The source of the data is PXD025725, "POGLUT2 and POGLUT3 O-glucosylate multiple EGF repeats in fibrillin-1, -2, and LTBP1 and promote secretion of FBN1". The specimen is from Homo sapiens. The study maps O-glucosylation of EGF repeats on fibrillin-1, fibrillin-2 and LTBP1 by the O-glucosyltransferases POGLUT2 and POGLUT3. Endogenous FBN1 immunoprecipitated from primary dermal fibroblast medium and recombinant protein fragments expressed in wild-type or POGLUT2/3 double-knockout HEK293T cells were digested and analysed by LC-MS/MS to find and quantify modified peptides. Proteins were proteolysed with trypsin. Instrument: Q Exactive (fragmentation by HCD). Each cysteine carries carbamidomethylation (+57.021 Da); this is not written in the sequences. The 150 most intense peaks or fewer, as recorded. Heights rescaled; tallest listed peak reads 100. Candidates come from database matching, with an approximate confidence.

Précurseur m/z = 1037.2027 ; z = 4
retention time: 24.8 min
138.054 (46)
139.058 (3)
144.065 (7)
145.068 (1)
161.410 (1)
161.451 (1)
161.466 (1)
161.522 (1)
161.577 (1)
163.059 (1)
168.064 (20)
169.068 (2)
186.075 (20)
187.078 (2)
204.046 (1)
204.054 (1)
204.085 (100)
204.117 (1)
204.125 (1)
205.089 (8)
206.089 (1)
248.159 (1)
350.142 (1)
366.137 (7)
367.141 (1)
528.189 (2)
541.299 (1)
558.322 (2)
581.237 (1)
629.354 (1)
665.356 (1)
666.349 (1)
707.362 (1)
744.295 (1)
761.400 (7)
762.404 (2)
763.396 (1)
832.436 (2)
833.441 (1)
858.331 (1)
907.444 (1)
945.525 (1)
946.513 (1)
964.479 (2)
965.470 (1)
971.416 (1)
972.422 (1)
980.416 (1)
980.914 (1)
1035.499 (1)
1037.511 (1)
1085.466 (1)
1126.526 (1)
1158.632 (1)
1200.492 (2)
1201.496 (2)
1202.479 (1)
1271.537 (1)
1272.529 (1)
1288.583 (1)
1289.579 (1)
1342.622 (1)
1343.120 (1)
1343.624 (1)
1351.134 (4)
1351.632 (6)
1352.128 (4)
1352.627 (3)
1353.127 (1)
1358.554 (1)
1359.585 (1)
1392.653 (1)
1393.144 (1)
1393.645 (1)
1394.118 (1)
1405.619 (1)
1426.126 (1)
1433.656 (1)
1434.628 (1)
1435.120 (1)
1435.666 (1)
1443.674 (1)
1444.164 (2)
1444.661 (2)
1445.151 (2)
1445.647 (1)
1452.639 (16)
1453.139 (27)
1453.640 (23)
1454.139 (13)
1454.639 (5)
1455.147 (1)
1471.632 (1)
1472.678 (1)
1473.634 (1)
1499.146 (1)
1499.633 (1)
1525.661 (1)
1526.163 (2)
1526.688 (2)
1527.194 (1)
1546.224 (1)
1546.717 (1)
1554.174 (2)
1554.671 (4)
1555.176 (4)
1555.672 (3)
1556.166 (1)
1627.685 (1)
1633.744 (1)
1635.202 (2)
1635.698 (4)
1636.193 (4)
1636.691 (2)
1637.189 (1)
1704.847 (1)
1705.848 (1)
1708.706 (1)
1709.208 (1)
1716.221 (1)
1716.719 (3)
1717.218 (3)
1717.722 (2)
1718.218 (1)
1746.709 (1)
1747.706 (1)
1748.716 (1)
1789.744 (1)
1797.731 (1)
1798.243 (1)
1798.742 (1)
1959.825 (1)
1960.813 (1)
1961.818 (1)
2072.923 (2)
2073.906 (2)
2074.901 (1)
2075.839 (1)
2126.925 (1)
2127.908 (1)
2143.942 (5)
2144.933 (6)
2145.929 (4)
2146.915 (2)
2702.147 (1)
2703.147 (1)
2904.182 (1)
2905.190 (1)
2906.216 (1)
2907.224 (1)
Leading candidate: not identified